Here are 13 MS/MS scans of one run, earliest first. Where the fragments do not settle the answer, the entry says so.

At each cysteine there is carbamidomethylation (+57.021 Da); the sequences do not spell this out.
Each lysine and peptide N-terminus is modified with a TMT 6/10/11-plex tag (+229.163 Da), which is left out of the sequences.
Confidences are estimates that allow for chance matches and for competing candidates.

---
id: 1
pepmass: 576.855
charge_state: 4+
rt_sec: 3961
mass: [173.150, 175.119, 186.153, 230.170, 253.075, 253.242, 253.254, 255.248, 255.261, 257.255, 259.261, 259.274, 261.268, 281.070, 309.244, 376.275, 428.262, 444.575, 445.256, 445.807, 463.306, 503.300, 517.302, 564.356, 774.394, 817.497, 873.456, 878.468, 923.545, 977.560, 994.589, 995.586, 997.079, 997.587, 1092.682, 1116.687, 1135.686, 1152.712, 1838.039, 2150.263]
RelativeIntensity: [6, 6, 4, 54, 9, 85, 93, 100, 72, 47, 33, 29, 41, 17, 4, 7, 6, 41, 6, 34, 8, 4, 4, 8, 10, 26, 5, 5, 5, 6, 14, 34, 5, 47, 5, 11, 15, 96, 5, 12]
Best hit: SEETKPKPGVTSK
Certainty: 90%
Other contenders: none in contention
Chemical formula: C91[13C]16H182N20[15N]4O30
Theoretical neutral mass: 2303.3872 Da
Species: Mytilus galloprovincialis
Fragment matches:
y1 +K: 376.275
y2 +S: 463.306
y3 +T: 564.356
y6 +PGV: 817.497
y12++: 994.589
b5++: 517.302
tag ion: 230.170

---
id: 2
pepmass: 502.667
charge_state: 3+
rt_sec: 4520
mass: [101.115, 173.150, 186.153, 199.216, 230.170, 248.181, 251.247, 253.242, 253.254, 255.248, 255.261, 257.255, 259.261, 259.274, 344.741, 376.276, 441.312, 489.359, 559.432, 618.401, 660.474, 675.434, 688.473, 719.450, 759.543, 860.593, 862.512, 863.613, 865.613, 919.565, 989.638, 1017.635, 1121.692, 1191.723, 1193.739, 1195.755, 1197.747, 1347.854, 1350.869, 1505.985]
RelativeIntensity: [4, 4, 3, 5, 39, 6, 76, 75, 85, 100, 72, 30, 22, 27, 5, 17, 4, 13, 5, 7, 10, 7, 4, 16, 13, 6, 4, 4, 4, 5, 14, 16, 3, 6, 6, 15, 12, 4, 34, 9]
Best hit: KTVTEIK
Certainty: 90%
Other contenders: none in contention
Chemical formula: C60[13C]12H127N12[15N]3O18
Theoretical neutral mass: 1504.9797 Da
Species: Mytilus galloprovincialis
Fragment matches:
y1 +K: 376.276
y2 +I: 489.359
y3 +E: 618.401
y4 +T: 719.450
y6 +TV: 919.565
b2 +KT: 688.473
b2++: 344.741
b5 +VTE: 1017.635
a1: 559.432
a2: 660.474
a3: 759.543
a5: 989.638
parent: 1505.985
tag ion: 230.170

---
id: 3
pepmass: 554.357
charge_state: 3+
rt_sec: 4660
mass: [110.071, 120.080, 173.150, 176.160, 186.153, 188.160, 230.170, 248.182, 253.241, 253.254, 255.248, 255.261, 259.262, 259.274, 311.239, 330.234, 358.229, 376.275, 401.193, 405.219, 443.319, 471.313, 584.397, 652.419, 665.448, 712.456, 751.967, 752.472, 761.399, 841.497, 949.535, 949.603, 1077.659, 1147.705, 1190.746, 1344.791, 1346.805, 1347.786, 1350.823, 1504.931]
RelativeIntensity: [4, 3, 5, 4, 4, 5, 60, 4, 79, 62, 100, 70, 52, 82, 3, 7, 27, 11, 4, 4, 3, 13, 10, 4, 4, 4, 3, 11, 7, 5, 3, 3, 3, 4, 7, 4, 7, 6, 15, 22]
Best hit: QILQESKK
Certainty: 90%
Other contenders: none in contention
Chemical formula: C66[13C]12H136N15[15N]3O20
Theoretical neutral mass: 1660.0492 Da
Species: Mytilus galloprovincialis
Fragment matches:
y1 +K: 376.275
y4 +ESK: 949.603
y5 +Q: 1077.659
y6 +L: 1190.746
y7++ +I: 652.419
b1 +Q: 358.229
b2 +I: 471.313
b3 +L: 584.397
b4 +Q: 712.456
b5 +E: 841.497
a1: 330.234
a2: 443.319
tag ion: 230.170

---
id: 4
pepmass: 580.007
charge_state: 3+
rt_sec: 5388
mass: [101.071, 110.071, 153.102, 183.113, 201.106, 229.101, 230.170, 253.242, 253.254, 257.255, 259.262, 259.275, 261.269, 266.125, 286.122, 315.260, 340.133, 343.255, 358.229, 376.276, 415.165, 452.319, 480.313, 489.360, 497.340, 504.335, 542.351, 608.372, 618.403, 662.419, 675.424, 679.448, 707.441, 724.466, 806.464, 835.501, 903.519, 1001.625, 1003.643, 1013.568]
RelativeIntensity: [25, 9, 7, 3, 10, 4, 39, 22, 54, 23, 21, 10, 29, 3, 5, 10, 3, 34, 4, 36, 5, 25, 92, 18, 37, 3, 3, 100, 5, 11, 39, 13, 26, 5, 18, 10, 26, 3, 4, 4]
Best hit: LHQVQPMGEIK
Certainty: 99%
Other contenders: none in contention
Chemical formula: C72[13C]8H134N18[15N]2O20S
Theoretical neutral mass: 1737.0013 Da
Species: Mytilus galloprovincialis
Fragment matches:
y1 +K: 376.276
y2 +I: 489.360
y3 +E: 618.403
y4 +G: 675.424
y5 +M: 806.464
y6 +P: 903.519
b1 +L: 343.255
b2 +H: 480.313
b3 +Q: 608.372
b4 +V: 707.441
b5 +Q: 835.501
y7-H2O: 1013.568
a1: 315.260
a2: 452.319
a4: 679.448
int PM-CO: 201.106
int PM: 229.101
int HQ: 266.125
int PMG: 286.122
int PMGE: 415.165
immonium Q: 101.071
immonium H: 110.071
tag ion: 230.170

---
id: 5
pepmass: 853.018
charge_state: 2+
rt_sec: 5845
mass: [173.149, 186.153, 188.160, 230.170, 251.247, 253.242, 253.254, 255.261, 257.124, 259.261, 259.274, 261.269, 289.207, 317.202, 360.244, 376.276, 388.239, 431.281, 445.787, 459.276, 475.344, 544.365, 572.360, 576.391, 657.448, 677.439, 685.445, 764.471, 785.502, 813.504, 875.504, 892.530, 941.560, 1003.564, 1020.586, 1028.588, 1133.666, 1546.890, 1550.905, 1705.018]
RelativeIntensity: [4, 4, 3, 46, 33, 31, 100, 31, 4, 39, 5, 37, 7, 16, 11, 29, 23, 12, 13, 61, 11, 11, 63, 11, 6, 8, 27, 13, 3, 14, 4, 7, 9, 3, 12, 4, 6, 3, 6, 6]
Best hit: SAALIQQSTTVK
Certainty: 99%
Other contenders: none in contention
Chemical formula: C69[13C]8H135N17[15N]2O23
Theoretical neutral mass: 1704.0187 Da
Species: Mytilus galloprovincialis
Fragment matches:
y1 +K: 376.276
y2 +V: 475.344
y3 +T: 576.391
y4 +T: 677.439
y5 +S: 764.471
y6 +Q: 892.530
y7 +Q: 1020.586
y8 +I: 1133.666
b1 +S: 317.202
b2 +A: 388.239
b3 +A: 459.276
b4 +L: 572.360
b5 +I: 685.445
b6 +Q: 813.504
b7 +Q: 941.560
b8 +S: 1028.588
y6-NH3: 875.504
y7-NH3: 1003.564
a1: 289.207
a2: 360.244
a3: 431.281
a4: 544.365
a5: 657.448
parent: 1705.018
int QQ: 257.124
tag ion: 230.170

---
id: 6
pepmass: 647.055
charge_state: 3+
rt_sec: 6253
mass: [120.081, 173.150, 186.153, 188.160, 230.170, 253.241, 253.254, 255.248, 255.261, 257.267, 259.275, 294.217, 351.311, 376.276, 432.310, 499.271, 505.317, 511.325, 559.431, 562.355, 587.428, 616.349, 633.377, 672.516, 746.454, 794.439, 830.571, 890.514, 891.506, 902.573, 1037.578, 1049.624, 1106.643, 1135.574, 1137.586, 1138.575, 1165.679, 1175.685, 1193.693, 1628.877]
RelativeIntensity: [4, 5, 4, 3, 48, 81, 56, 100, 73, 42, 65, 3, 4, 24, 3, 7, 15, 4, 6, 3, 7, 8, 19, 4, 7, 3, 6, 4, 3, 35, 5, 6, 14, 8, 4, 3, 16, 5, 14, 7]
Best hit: KLSDFGSIQEK
Certainty: 99%
Other contenders: none in contention
Chemical formula: C79[13C]12H150N17[15N]3O25
Theoretical neutral mass: 1938.1395 Da
Species: Mytilus galloprovincialis
Fragment matches:
y1 +K: 376.276
y2 +E: 505.317
y3 +Q: 633.377
y4 +I: 746.454
y6 +GS: 890.514
y7 +F: 1037.578
b1 +K: 587.428
b1++: 294.217
b4 +LSD: 902.573
b7 +FGS: 1193.693
y3-NH3: 616.349
y8-NH3: 1135.574
b7-H2O: 1175.685
a1: 559.431
a2: 672.516
immonium F: 120.081
tag ion: 230.170

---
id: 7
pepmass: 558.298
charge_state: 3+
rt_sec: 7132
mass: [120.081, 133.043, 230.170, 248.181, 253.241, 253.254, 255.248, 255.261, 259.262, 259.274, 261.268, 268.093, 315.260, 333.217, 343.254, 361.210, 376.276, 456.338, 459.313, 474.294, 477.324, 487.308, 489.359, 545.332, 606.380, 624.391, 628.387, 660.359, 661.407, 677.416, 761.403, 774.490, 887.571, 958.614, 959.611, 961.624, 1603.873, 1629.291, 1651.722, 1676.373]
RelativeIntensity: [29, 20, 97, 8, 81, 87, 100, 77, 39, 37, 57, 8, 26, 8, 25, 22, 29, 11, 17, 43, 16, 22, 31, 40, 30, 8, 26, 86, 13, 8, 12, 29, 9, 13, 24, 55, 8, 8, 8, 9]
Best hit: MLADTCGAFTK
Certainty: 99%
Other contenders: none in contention
Chemical formula: C67[13C]8H123N15[15N]2O21S2
Theoretical neutral mass: 1671.8730 Da
Species: Mytilus galloprovincialis
Fragment matches:
y1 +K: 376.276
y2 +T: 477.324
y3 +F: 624.391
b1 +M: 361.210
b2 +L: 474.294
b3 +A: 545.332
b4 +D: 660.359
b5 +T: 761.403
y2-H2O: 459.313
y3-H2O: 606.380
y4-H2O: 677.416
a1: 333.217
immonium F: 120.081
immonium C(cam): 133.043
tag ion: 230.170

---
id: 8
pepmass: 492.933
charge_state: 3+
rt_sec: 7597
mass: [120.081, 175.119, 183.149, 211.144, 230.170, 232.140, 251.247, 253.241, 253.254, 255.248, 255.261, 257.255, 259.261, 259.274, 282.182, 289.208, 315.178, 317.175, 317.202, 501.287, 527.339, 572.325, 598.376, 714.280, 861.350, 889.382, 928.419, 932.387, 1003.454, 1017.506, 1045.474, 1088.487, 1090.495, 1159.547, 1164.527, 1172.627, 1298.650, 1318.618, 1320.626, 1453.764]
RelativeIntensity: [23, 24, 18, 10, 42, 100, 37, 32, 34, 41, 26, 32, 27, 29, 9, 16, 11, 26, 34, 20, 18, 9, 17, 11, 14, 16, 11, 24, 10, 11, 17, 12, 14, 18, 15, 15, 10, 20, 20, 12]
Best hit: AAEAWGLTCLR
Certainty: 60%
Other contenders: AAEAWGITCLR, probability 30%
The I/L forms fit the peaks equally well.
Fragment matches (first sequence):
y1 +R: 175.119
b3 +AAE: 501.287
b4 +A: 572.325
y10-NH3: 1159.547
tag ion: 230.170

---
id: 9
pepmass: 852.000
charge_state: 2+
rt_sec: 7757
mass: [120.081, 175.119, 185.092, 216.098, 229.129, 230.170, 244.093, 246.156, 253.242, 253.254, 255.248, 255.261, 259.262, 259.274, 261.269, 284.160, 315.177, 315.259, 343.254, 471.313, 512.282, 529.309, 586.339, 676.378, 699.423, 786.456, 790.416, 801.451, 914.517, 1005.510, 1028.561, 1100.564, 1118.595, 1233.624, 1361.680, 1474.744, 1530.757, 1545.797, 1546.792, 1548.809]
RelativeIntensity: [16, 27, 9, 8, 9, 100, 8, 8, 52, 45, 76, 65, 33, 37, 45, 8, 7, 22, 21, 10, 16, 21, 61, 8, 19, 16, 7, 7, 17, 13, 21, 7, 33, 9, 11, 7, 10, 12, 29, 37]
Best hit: VCQALINIEGK
Certainty: 60%
Other contenders: NELSGALSGLTRVR selected as M+1, probability 5%
Another sequence also explains some of the peaks.
Fragment matches (first sequence):
b5: 801.451
b6 +I: 914.517
b7 +N: 1028.561
tag ion: 230.170
Likely co-fragmented peptide: LQDISQNFPSVAR, 2+, precursor 852.47. Ions: y1 175.119, y2 246.156, b2 471.313, y5 529.309, b3 586.339, y6 676.378, b4 699.423, b5 786.456, y7 790.416, y9 1005.510, y10 1118.595, y11 1233.624, y12 1361.680

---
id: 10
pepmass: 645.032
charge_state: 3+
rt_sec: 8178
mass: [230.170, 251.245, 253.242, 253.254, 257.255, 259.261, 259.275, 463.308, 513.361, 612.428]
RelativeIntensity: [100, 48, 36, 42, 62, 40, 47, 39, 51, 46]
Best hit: LIGVQGDSEGVWSK
Certainty: 60%
Other contenders: none in contention
Fragment matches:
y2 +SK: 463.308
b3 +LIG: 513.361
b4 +V: 612.428
tag ion: 230.170

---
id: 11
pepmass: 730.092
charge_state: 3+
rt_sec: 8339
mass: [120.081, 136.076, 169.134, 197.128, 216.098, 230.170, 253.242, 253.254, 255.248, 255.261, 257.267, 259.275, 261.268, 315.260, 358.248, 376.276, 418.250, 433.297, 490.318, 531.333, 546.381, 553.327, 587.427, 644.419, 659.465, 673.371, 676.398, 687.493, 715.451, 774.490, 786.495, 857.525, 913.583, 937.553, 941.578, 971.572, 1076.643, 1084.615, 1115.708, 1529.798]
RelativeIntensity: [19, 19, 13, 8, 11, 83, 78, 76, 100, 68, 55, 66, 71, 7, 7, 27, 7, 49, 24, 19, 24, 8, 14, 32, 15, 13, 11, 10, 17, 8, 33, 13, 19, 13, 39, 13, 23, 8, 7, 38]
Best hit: KQPEYFYDLIGK
Certainty: 99%
Other contenders: none in contention
Chemical formula: C96[13C]12H165N18[15N]3O26
Theoretical neutral mass: 2187.2548 Da
Fragment matches:
y1 +K: 376.276
y2 +G: 433.297
y3 +I: 546.381
y4 +L: 659.465
y5 +D: 774.490
y6 +Y: 937.553
y7 +F: 1084.615
b1 +K: 587.427
b2++ +Q: 358.248
b4 +PE: 941.578
b8: 1529.798
a2: 687.493
a4: 913.583
immonium F: 120.081
immonium Y: 136.076
tag ion: 230.170

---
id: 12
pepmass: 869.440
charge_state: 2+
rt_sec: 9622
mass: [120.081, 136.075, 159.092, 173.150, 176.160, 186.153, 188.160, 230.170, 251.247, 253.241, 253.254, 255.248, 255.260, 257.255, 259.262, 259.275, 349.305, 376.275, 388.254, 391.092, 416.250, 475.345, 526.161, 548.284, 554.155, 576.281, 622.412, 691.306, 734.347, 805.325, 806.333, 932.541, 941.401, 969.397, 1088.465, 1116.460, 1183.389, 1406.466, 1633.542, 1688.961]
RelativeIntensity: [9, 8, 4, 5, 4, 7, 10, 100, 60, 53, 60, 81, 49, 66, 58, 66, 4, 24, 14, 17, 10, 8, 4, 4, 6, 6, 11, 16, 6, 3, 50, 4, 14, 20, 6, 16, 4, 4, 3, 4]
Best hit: WCDDYFFVK
Certainty: 99%
Other contenders: none in contention
Chemical formula: C78[13C]8H118N14[15N]2O20S
Theoretical neutral mass: 1736.8638 Da
Species: Mytilus galloprovincialis
Fragment matches:
y1 +K: 376.275
y2 +V: 475.345
y3 +F: 622.412
y5 +YF: 932.541
b1 +W: 416.250
b2 +C: 576.281
b3 +D: 691.306
b4 +D: 806.333
b5 +Y: 969.397
b6 +F: 1116.460
a1: 388.254
a2: 548.284
a5: 941.401
a6: 1088.465
int CDD: 391.092
int CDDY: 554.155
immonium F: 120.081
immonium Y: 136.075
immonium W: 159.092
tag ion: 230.170

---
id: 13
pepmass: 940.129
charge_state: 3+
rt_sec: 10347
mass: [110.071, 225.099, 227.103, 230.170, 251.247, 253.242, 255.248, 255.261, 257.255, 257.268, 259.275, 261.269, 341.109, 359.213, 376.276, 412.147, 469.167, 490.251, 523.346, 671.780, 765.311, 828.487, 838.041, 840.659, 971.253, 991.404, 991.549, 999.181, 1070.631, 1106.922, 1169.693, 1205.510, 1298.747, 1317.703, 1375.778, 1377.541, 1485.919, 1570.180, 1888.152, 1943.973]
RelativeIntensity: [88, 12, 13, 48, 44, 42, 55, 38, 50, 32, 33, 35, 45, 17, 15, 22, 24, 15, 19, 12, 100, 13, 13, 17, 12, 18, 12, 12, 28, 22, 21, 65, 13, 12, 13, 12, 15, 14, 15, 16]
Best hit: EMCDPEVDHIGIMAYAAYFK
Certainty: 99%
Other contenders: none in contention
Chemical formula: C121[13C]8H194N26[15N]2O36S3
Theoretical neutral mass: 2817.3582 Da
Species: Mytilus galloprovincialis
Fragment matches:
y1 +K: 376.276
y2 +F: 523.346
y5 +AAY: 828.487
y6 +Y: 991.549
b1 +E: 359.213
b2 +M: 490.251
b4 +CD: 765.311
b6 +PE: 991.404
b8 +VD: 1205.510
b9++ +H: 671.780
immonium H: 110.071
tag ion: 230.170

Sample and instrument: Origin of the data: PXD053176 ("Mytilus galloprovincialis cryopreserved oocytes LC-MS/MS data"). Organism(s): Mytilus galloprovincialis. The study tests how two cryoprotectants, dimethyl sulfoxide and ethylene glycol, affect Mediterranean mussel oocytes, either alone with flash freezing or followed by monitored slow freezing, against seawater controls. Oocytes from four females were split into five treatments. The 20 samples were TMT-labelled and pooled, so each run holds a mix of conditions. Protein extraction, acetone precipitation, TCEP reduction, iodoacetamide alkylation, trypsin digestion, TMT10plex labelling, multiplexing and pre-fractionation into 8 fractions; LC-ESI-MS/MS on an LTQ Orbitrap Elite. Conditions of this sample: material: oocytes; multiplexed conditions: seawater control, DMSO 1.5 M, ethylene glycol 1.5 M, each cryoprotectant with flash freezing or monitored slow freezing; fraction: 6. Digestion was done with trypsin. Acquisition was done on LTQ Orbitrap Elite.